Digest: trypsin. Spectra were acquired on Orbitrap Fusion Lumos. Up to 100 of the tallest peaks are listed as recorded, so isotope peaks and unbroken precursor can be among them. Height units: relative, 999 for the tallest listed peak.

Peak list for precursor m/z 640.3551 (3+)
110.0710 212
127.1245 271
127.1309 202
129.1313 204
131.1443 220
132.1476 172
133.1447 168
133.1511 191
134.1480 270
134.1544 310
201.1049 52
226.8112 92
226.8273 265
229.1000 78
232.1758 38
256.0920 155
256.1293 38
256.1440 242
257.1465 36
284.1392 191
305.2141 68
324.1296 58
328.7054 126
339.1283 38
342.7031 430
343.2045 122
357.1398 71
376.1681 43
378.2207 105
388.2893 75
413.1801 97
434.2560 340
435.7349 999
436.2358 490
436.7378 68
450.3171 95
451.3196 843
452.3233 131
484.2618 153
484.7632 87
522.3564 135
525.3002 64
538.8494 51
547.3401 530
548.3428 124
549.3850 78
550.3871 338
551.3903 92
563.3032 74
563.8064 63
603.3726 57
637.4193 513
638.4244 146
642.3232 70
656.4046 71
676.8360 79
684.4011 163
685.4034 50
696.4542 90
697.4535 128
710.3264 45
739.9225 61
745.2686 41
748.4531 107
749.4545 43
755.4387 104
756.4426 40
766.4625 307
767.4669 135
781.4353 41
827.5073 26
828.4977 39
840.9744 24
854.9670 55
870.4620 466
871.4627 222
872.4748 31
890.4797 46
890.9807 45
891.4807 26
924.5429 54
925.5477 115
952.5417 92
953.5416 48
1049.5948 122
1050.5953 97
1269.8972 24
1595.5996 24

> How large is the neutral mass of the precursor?
That works out to 1918.043 Da: (m/z − 1.00728) × 3.

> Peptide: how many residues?
Peptide length = 11 residues.

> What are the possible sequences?
(tmtpro)-Q(deam)LHADPWESVK(tmtpro) [0.99]

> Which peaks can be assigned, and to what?
451.3196 y1, 550.3871 y2, 637.4193 y3, 766.4625 y4, 952.5417 y5, 1049.5948 y6, 525.3002 y6(2+), 434.2560 b1, 547.3401 b2, 684.4011 b3, 342.7031 b3(2+), 755.4387 b4, 378.2207 b4(2+), 870.4620 b5, 435.7349 b5(2+), 484.2618 b6(2+), 748.4531 y4-H2O, 656.4046 a3, 256.1440 int. PW-CO, 284.1392 int. PW, 324.1296 int. HAD, 413.1801 int. PWE, 110.0710 imm(H), 305.2141 cleaved tag, 127.1245 tag reporter, 127.1309 tag reporter, 129.1313 tag reporter, 131.1443 tag reporter, 132.1476 tag reporter, 133.1447 tag reporter, 133.1511 tag reporter, 134.1480 tag reporter, 134.1544 tag reporter, 257.1465 int. PW-CO iso1, 343.2045 b3(2+) iso1, 436.2358 b5(2+) iso1, 436.7378 b5(2+) iso2, 452.3233 y1 iso1, 484.7632 b6(2+) iso1, 548.3428 b2 iso1, 551.3903 y2 iso1, 638.4244 y3 iso1, 685.4034 b3 iso1, 749.4545 y4-H2O iso1, 756.4426 b4 iso1, 767.4669 y4 iso1, 871.4627 b5 iso1, 953.5416 y5 iso1, 1050.5953 y6 iso1

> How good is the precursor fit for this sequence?
Against the calculated m/z of 640.3555, the error is -0.6 ppm.

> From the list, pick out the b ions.
b1, b2, b3, b4, b5 and b6.

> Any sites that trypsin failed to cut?
No missed sites.